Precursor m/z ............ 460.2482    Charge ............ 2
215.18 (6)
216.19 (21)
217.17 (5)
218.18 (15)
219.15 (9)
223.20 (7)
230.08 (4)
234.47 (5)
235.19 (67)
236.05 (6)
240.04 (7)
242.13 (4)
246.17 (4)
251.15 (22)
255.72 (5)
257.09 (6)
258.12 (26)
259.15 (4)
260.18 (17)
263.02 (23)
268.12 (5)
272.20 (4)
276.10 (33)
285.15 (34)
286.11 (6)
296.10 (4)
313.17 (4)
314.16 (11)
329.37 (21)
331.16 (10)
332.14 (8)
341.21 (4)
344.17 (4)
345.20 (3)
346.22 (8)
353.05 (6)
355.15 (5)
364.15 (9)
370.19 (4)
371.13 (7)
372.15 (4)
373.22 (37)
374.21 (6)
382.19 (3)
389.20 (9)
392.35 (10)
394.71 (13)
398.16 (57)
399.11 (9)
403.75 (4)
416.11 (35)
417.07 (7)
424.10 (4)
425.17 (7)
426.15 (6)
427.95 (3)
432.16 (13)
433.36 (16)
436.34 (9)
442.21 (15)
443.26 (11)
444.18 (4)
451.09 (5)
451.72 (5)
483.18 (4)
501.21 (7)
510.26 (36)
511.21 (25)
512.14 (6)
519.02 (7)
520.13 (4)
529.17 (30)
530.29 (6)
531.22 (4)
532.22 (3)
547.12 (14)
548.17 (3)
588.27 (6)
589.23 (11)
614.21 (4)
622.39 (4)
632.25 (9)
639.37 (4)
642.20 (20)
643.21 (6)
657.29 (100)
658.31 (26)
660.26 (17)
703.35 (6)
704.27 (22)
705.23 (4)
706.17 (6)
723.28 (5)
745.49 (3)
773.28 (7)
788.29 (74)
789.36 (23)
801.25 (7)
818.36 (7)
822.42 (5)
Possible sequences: {"MMFHLLK": "99%"}
Modifications: none; Elemental formula: C43H70N10O8S2; Calculated mass: 918.4820 Da; Intensity explained: 44%; Bonds covered: 6 of 6; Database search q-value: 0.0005; Taxon: Bacillus subtilis; Neutral mass: 918.482 Da; Stretches of unproven order: none
Annotated peaks: 260.18: y2 | 373.22: y3 | 510.26: y4 | 657.29: y5 | 329.37: y5^2 | 788.29: y6 | 394.71: y6^2 | 263.02: b2 | 547.12: b4 | 660.26: b5 | 773.28: b6 | 242.13: y2-H2O | 529.17: b4-H2O | 642.20: b5-H2O | 235.19: a2 | 382.19: a3 | 632.25: a5 | 374.21: y3 13C | 530.29: b4-H2O 13C | 548.17: b4 13C | 643.21: b5-H2O 13C | 658.31: y5 13C | 789.36: y6 13C

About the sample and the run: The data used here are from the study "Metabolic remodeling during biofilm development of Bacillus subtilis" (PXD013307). The biological material was derived from Bacillus subtilis subsp. subtilis NCIB 3610 = ATCC 6051 = DSM 10. The sample: strain: NCIB 3610; material: pellicle biofilm cells; time: 32 h. Digestion protease: trypsin. Fragmentation used: HCD. MS2 resolution: low (0.5 m/z tolerance).